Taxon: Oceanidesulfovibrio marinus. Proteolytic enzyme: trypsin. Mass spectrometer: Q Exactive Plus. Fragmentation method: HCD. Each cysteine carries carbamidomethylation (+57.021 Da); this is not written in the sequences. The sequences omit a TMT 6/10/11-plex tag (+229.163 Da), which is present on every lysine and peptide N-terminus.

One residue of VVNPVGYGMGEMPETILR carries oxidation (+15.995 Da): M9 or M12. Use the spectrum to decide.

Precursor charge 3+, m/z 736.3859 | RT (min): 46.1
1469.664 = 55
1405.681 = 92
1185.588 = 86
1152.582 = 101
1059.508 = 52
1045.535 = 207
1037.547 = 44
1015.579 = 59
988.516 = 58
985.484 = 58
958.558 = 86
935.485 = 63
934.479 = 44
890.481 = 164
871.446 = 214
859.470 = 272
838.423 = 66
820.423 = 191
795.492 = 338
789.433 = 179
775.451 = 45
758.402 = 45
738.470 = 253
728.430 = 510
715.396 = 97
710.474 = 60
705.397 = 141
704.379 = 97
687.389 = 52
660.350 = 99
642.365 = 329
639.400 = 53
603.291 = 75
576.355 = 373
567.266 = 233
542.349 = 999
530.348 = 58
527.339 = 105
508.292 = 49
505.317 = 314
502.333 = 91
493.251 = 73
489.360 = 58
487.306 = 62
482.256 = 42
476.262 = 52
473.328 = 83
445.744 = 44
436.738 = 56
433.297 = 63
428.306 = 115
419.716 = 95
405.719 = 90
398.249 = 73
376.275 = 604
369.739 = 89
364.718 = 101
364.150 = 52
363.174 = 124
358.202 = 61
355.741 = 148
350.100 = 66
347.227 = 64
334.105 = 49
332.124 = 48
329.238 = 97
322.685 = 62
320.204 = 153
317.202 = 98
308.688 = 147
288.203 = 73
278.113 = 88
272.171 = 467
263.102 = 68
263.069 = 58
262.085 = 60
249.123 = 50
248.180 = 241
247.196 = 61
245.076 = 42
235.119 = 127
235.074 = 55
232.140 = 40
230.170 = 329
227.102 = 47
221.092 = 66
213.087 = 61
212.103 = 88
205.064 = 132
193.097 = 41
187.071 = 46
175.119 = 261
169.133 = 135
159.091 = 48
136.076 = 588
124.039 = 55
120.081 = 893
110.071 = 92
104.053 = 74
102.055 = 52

The modification is assigned to M9: VVNPVGYGM(ox)GEMPETILR. y7 at 859.470, y8 at 988.516 and y9 at 1045.535 can be matched with the modification on M9, but not with it on M12.

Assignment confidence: very strong
Fragment assignments:
mz,ion
175.119,y1
288.203,y2
502.333,y4
728.430,y6
364.718,y6 2+
859.470,y7
988.516,y8
1045.535,y9
1469.664,y13
329.238,b1
428.306,b2
542.349,b3
639.400,b4
738.470,b5
795.492,b6
958.558,b7
1015.579,b8
1185.588,y11-CH4SO
1405.681,y13-CH4SO
710.474,a5
262.085,internal-GM(ox)G
278.113,internal-GYG
334.105,internal-M(ox)GE
102.055,imm E
104.053,imm M
136.076,imm Y
230.170,intact tag